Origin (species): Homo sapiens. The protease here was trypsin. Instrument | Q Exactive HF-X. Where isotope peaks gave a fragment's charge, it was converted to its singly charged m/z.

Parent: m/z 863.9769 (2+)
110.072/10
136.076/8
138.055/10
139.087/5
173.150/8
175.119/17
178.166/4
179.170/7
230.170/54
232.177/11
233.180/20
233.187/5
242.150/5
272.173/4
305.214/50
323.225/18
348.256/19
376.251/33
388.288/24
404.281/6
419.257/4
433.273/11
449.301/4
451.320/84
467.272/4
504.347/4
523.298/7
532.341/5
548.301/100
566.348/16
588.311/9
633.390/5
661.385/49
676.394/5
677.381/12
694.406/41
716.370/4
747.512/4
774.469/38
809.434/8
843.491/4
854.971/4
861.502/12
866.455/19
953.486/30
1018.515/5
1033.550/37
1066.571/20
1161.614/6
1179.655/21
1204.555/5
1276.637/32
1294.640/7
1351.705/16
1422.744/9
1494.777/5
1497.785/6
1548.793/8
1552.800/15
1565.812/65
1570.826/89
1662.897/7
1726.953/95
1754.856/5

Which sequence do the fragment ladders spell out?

The precursor has m/z 863.9769 and charge 2+, which gives a neutral mass of 1725.939 Da.

y ladder (C-terminus first), start = water + proton (19.018):
y1 451.320: +432.302 = K(+304.21)
y2 566.348: +115.028 = D
y3 694.406: +128.058 = Q
y4 809.434: +115.028 = D
y5 866.455: +57.021 = G
y6 953.486: +87.031 = S
y7 1066.571: +113.085 = L/I
y8 1179.655: +113.084 = L/I
y10 1351.705: +172.050 = a gap, perhaps D + G
Spacing between the final y ion and MH+: 375.24 = A with the terminal +304.21

From the N-terminus, the b series, with one proton (1.007) as its origin:
b1 376.251: +375.244 = A with the terminal +304.21
b2 433.273: +57.022 = G
b3 548.301: +115.028 = D
b4 661.385: +113.084 = L/I
b5 774.469: +113.084 = L/I
b6 861.502: +87.033 = S
b8 1033.550: +172.048 = a gap, perhaps D + G
b9 1161.614: +128.064 = Q
b10 1276.637: +115.023 = D
Last b ion to MH+ minus water: 432.30 = K(+304.21)

The spectrum matches [+304.2071]-AGDILSGDQDK[+304.2071], whose calculated mass is 1725.939 Da. The steps do not tell L from I, so the letters chosen there are not shown by the ladders.

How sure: 99%
Ions assigned:
y1 451.320
y2 566.348
y3 694.406
y4 809.434
y5 866.455
y6 953.486
y7 1066.571
y8 1179.655
y10 1351.705
b1 376.251
b2 433.273
b3 548.301
b4 661.385
b5 774.469
b6 861.502
b8 1033.550
b9 1161.614
b10 1276.637
y3-H2O 676.394
y3-NH3 677.381
b6-H2O 843.491
a1 348.256
a4 633.390
p-H2O(2+) 854.971
p 1726.953
whole tag 305.214